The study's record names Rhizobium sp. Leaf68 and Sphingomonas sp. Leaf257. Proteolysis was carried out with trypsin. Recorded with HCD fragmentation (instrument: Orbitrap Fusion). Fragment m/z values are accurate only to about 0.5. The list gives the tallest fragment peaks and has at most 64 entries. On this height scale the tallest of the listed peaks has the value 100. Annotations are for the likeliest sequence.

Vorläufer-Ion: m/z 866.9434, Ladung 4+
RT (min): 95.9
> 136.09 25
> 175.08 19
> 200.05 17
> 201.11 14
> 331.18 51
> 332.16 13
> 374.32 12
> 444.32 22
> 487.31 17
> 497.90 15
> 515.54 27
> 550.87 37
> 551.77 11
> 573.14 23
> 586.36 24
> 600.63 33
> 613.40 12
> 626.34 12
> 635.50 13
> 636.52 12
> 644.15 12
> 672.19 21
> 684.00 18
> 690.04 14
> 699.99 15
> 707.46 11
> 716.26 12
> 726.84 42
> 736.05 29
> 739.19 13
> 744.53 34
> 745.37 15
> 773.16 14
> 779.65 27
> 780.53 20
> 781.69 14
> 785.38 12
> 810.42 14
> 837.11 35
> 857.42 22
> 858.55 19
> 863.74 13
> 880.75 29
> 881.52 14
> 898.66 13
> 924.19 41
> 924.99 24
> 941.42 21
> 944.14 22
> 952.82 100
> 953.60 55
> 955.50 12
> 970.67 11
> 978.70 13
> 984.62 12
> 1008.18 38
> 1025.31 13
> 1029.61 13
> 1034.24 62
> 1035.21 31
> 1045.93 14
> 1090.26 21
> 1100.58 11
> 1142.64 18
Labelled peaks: 374.32 is y3 +KAR, 744.53 is y7, 970.67 is y9 +IL, 1142.64 is y11 +GD, 672.19 is y13(2+) +SL, 707.46 is y14(2+) +A, 736.05 is y15(2+) +G, 779.65 is y16(2+) +S, 837.11 is y17(2+) +D, 880.75 is y18(2+) +S, 924.19 is y19(2+) +S, 952.82 is y20(2+) +G, 1034.24 is y21(2+) +Y, 690.04 is y21(3+), 1008.18 is y30(3+), 1045.93 is y31(3+) +I, 331.18 is b3 +AMQ, 444.32 is b4 +I, 1029.61 is b9, 1100.58 is b10 +A, 550.87 is b10(2+), 600.63 is b11(2+) +V, 699.99 is b13(2+) +AQ, 626.34 is b6-18, 175.08 is y1 or a2, 487.31 is a5 or y4, 136.09 is imm. Y, 745.37 is y7 iso1
Peptide call: AMQIAEEKQAVAQYGSSDSGASLGDILGEALKAR (almost certain, 99%)
Molecular formula: C146H242N42O53S | Theoretical neutral mass: 3463.7253 Da | Mass error: +5.5 ppm | Matched intensity: 54% | Stretches of unproven order: A1-Q3, A5-Q9, A12-Q13, S22-L23, G24-D25, G28-L31, K32-R34